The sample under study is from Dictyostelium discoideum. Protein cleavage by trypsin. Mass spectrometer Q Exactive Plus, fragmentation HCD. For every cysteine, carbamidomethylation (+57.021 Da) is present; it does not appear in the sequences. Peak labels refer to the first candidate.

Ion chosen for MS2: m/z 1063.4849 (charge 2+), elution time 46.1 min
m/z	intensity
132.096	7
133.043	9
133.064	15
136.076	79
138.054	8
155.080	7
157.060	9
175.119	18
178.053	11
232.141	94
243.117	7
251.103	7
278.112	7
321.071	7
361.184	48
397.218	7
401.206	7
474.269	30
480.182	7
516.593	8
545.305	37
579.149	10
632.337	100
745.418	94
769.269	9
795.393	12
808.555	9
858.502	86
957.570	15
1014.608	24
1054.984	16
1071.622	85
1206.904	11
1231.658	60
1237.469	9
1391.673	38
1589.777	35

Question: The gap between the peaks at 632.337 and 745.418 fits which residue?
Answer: The separation is 113.081, consistent with leucine or isoleucine (L/I) at residue mass 113.084.

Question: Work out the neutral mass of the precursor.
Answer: The expression (m/z − 1.00728) × 2 evaluates to 2124.955 Da.

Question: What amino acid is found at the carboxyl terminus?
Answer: Residue: arginine (R).

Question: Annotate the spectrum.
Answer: {"175.119": "y1 +R", "232.141": "y2 +G", "361.184": "y3 +E", "474.269": "y4 +L", "545.305": "y5 +A", "632.337": "y6 +S", "745.418": "y7 +L", "858.502": "y8 +I", "957.570": "y9 +V", "1014.608": "y10 +G", "1071.622": "y11 +G", "1231.658": "y12 +C", "1391.673": "y13 +C", "1589.777": "y15 +PT", "795.393": "y15++", "1054.984": "precursor-NH3++", "155.080": "int. GP", "278.112": "int. YN", "321.071": "int. CC", "401.206": "int. SALE", "133.043": "C(cam) immonium", "136.076": "Y immonium"}

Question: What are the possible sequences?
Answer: {"SDYNGPTCCGGVILSALEGR": "99%"}

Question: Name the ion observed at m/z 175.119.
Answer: That's y1 at m/z 175.119, in other words the last residue (R), charge 1+.

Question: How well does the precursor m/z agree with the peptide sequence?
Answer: The theoretical m/z is 1063.4857, which gives an error of -0.7 ppm.

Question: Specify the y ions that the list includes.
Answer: y1, y2, y3, y4, y5, y6, y7, y8, y9, y10, y11, y12, y13 and y15.